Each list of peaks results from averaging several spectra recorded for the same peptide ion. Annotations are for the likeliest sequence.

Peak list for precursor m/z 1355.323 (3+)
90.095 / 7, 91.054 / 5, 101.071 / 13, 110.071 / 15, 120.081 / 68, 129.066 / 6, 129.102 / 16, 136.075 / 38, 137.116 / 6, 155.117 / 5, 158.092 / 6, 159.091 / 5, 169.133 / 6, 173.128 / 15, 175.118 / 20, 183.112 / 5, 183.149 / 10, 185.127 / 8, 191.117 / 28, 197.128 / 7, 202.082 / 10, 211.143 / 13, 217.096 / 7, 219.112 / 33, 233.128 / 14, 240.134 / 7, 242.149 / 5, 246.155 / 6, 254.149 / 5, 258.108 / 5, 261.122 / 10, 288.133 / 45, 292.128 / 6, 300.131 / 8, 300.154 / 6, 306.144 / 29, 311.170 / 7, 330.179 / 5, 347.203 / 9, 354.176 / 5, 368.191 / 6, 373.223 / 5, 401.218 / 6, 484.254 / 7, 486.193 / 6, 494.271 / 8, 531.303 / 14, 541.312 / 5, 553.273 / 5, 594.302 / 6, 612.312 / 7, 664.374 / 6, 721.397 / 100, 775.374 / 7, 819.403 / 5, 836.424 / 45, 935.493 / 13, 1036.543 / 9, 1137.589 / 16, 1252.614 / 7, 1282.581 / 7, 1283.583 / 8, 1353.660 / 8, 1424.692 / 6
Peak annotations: y(1) 175.118, y(2) 246.155, y(3) 347.203, y(4) 494.271, y(6) 664.374, y(7) 721.397, y(8) 836.424, y(9) 935.493, y(10) 1036.543, y(11) 1137.589, y(12) 1252.614, y(13) 1353.660, y(14) 1424.692, b(2) 219.112, b(3) 306.144, y(1)-NH3 158.092, y(3)-NH3 330.179, y(8)-NH3 819.403, b(3)-H2O 288.133, b(4)-H2O 401.218, a(2) 191.117, internal AG 129.066, internal AL 185.127, internal ADA 258.108, internal GGGQ 300.131, internal DAL 300.154, immonium Q 101.071, immonium F 120.081
Proposed peptides:
1. AFSIGGGQADALMLEKGSSFTLNAGDTATDTTVN[+0.9840]GGLFTAR	0.90
Modifications: deamidation on N34
Chemical formula: C174H275N47O63S
Protein match: Antigen 43 (flu, P39180)
Protein positions: 404-444
Species: Escherichia coli
Order not fixed by the main ion series: A1-F2, I4-T27, G36-L37

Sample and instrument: The sample was taken from Escherichia coli. Fragmentation used: HCD.